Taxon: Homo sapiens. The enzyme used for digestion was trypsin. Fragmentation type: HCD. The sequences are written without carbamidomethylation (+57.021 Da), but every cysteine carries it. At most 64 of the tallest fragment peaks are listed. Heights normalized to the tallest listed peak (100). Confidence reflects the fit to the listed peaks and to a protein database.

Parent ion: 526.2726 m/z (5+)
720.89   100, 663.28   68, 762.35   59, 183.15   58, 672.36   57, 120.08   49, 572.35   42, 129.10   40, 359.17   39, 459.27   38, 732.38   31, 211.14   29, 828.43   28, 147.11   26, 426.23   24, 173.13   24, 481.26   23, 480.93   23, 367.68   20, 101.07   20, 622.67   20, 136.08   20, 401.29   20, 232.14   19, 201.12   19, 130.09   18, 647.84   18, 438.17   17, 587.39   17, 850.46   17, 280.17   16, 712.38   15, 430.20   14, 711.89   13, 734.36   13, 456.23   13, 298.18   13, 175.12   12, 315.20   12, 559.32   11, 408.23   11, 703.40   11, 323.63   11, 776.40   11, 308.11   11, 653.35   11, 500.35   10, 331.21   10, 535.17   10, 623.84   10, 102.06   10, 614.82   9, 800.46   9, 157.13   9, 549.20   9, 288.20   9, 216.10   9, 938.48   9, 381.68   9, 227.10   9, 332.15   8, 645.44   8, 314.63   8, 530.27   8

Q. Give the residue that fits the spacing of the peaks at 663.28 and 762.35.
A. They sit 99.07 apart, and that matches valine (V) (residue mass 99.07).

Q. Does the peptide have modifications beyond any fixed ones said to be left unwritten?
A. None to report.

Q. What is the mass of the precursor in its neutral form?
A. 2626.327 Da [(m/z − 1.00728) × 5].

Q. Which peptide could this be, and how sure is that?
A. GGEHGPQVPLSQPPEDELDRLTKK [near certain, 99%]

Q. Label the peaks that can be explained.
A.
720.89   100 [y12++], 663.28   68 [b7+], 762.35   59 [b8+], 183.15   58 [int PL-CO], 672.36   57 [y11++], 120.08   49 [?], 572.35   42 [?], 129.10   40 [y1-H2O+], 359.17   39 [?], 459.27   38 [?], 732.38   31 [?], 211.14   29 [int PL], 828.43   28 [y14++], 147.11   26 [y1+], 426.23   24 [int PLSQ], 173.13   24 [int LS-CO], 481.26   23 [y12+++ 13C], 480.93   23 [y12+++], 367.68   20 [?], 101.07   20 [Q immonium], 622.67   20 [y16+++], 136.08   20 [?], 401.29   20 [?], 232.14   19 [?], 201.12   19 [int LS], 130.09   18 [y1-NH3+], 647.84   18 [?], 438.17   17 [?], 587.39   17 [?], 850.46   17 [?], 280.17   16 [int PLS-H2O], 712.38   15 [y12-H2O++ 13C], 430.20   14 [b9++], 711.89   13 [y12-H2O++], 734.36   13 [a8+], 456.23   13 [?], 298.18   13 [int PLS], 175.12   12 [?], 315.20   12 [?], 559.32   11 [y9++], 408.23   11 [?], 703.40   11 [?], 323.63   11 [b7-NH3++], 776.40   11 [y13-NH3++], 308.11   11 [?], 653.35   11 [?], 500.35   10 [?], 331.21   10 [?], 535.17   10 [?], 623.84   10 [y10++], 102.06   10 [E immonium], 614.82   9 [y10-H2O++], 800.46   9 [?], 157.13   9 [?], 549.20   9 [?], 288.20   9 [?], 216.10   9 [a3+], 938.48   9 [?], 381.68   9 [b8++], 227.10   9 [int PE], 332.15   8 [b7++], 645.44   8 [y5+], 314.63   8 [?], 530.27   8 [b11++]

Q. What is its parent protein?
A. Thyroid receptor-interacting protein 6 (TRIP6, Q15654), residues 239 to 262.

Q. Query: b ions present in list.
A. b7, b8, b9 and b11.

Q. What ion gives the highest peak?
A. That's y12++ at m/z 720.89, in other words the last 12 residues (PPEDELDRLTKK), charge 2+.

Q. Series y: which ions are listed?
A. y1, y5, y9, y10, y11, y12, y14 and y16.